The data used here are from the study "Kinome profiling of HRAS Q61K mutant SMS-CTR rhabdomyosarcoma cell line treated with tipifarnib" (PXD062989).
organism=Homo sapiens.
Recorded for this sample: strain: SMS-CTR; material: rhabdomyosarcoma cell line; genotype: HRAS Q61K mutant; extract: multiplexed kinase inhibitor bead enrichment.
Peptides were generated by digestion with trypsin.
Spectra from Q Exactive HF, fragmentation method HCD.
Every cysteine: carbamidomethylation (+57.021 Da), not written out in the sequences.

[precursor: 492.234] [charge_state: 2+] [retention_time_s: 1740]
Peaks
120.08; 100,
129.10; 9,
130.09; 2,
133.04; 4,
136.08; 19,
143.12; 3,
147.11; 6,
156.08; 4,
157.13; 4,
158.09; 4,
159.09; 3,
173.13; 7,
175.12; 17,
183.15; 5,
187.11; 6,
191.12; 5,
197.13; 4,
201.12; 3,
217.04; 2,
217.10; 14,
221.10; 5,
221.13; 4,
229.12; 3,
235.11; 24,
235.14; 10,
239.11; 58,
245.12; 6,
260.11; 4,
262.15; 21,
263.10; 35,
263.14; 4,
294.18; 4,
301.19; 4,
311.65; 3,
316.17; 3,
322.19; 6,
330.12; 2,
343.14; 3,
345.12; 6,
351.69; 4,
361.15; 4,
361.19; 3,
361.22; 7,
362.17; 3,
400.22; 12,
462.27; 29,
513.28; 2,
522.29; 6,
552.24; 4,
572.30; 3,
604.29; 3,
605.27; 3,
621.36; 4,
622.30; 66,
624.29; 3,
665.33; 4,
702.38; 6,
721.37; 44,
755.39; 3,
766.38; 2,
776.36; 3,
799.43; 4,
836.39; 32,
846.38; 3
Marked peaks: 175.12 is y1 +R, 262.15 is y2 +S, 361.22 is y3 +V, 462.27 is y4 +T, 622.30 is y5 +C, 311.65 is y5++, 721.37 is y6 +V, 361.19 is y6++, 836.39 is y7 +D, 263.10 is b2 +FD, 362.17 is b3 +V, 158.09 is y1-NH3, 245.12 is y2-NH3, 604.29 is y5-H2O, 605.27 is y5-NH3, 235.11 is a2, 173.13 is internal-TV-CO, 187.11 is internal-VS, 201.12 is internal-TV, 260.11 is internal-VC, 343.14 is internal-VCT-H2O, 361.15 is internal-VCT, 120.08 is Imm-F, 133.04 is Imm-C(cam)
Possible identities:
  FDVCTVSR, probability 99%
Mods: only the fixed ones
Elemental formula: C41H66N12O14S
Calculated mass: 982.4542 Da
Explained intensity: 63%
Backbone bonds with an ion: 7 of 7
Source protein: Cyclin-dependent kinase 6 (CDK6, Q00534)
Protein positions: 80-87
Order not fixed by the main ion series: none